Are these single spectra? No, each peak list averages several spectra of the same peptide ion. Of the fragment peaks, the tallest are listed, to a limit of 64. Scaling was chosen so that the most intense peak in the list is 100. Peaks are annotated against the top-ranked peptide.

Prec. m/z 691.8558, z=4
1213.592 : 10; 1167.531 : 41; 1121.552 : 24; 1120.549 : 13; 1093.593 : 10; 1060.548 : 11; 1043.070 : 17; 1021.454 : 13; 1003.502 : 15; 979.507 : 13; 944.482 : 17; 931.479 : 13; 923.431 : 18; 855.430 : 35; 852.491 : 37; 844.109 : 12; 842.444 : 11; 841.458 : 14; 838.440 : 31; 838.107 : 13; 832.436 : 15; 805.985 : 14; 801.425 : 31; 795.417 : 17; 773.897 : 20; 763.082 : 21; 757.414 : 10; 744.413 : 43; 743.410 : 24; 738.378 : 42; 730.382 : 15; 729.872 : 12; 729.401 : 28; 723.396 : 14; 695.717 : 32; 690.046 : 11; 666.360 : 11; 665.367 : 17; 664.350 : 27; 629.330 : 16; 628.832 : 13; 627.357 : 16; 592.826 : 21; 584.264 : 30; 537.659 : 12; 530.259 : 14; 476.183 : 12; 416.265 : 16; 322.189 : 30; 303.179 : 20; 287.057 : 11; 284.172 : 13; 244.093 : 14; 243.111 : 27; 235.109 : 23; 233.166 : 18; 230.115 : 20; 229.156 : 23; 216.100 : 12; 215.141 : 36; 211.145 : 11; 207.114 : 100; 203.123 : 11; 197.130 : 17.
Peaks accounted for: [(284.172, "y2 +HK"), (805.985, "y13^2"), (537.659, "y13^3"), (1043.070, "y19^2"), (695.717, "y19^3"), (1093.593, "y20^2 +T"), (729.401, "y20^3"), (763.082, "y21^3 +T"), (801.425, "y22^3 +D"), (844.109, "y23^3 +Q"), (235.109, "b2 +SF"), (207.114, "a2"), (216.100, "int(GTG)")]
Possible identities: {"SFQDTTGSGTGDLRGVIQRLDYLHK": "90%"}
Intensity explained: 25% | Bond coverage: 7 of 24 | Residues the ladder does not order: S1-F2, G7-D12, L13-L23, H24-K25

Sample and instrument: Derived from Escherichia coli. How were the ions fragmented? By HCD.